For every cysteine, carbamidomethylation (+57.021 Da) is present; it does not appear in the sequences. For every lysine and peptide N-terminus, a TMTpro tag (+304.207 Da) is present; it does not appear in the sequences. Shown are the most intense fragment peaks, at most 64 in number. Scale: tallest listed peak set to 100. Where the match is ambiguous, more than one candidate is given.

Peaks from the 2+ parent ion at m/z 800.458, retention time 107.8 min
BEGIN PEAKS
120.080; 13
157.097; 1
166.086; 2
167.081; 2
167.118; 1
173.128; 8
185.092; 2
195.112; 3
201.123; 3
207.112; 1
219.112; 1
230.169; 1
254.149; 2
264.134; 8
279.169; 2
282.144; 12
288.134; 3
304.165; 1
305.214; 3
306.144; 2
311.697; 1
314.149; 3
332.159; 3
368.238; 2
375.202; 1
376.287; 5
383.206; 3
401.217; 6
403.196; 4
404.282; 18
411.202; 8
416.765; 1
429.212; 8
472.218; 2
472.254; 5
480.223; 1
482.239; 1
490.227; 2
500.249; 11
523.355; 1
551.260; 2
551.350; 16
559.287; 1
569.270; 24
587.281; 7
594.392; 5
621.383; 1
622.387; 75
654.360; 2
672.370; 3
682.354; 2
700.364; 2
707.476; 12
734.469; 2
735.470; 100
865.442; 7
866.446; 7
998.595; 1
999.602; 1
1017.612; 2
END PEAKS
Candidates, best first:
- VFAIPPSFASIF (very strong, 99%)
PTMs: only the fixed ones
Chemical formula: C74[13C]7H119N13[15N]2O18
Cleavages seen: 6 of 11
Precursor neutral mass: 1598.901 Da
Specificity: one end was not made by the enzyme
Ions assigned: immonium F (120.080); internal PS-CO (157.097); y1 (166.086); internal PS-H2O (167.081); internal PP-CO (167.118); internal SI-CO (173.128); internal PS (185.092); internal PP (195.112); internal SI (201.123); internal FA (219.112); internal PPS-H2O (264.134); y2 (279.169); internal PPS (282.144); internal SFA-H2O (288.134); whole tag (305.214); internal SFA (306.144); internal PSF-H2O (314.149); internal PSF (332.159); a1 (376.287); internal PSFA (403.196); b1 (404.282); internal PPSF (429.212); internal PSFAS (490.227); internal PPSFA (500.249); a2 (523.355); b2 (551.350); internal PPSFAS (587.281); a3 (594.392); b3 (622.387); a4 (707.476); b4 (735.470); y8 (865.442); y8 13C (866.446); b7-H2O (998.595)

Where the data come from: Origin (species): Homo sapiens. Enzyme: trypsin. Acquisition details: instrument Orbitrap Exploris 480, fragmentation HCD.